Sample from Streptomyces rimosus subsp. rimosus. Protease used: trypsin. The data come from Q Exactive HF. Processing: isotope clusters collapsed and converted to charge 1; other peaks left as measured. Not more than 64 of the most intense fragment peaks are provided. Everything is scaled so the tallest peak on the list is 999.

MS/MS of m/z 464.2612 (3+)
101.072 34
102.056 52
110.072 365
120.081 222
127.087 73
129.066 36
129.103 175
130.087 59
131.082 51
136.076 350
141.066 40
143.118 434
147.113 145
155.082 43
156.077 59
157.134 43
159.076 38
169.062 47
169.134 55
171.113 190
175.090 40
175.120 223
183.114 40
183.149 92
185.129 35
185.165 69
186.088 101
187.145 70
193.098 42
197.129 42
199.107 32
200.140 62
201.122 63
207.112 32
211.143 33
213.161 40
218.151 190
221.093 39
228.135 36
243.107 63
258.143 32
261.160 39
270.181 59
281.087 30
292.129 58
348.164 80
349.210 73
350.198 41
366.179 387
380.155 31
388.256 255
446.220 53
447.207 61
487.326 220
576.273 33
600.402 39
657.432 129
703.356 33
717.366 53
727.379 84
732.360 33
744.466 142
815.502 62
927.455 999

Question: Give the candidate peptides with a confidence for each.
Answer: AVGQGYASGLVGIAK [0.99]

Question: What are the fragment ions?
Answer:
  143.118 a_2
  136.076 imm Y
  388.256 y_4
  487.326 y_5
  218.151 y_2
  171.113 b_2
  129.103 y_1-H2O
  147.113 y_1
  744.466 y_8
  657.432 y_7
  243.107 int(GQG)
  201.122 y_2-NH3
  815.502 y_9
  200.140 a_3
  270.181 int(GLV)
  130.087 y_1-NH3
  292.129 int(GYA)
  228.135 b_3
  101.072 imm Q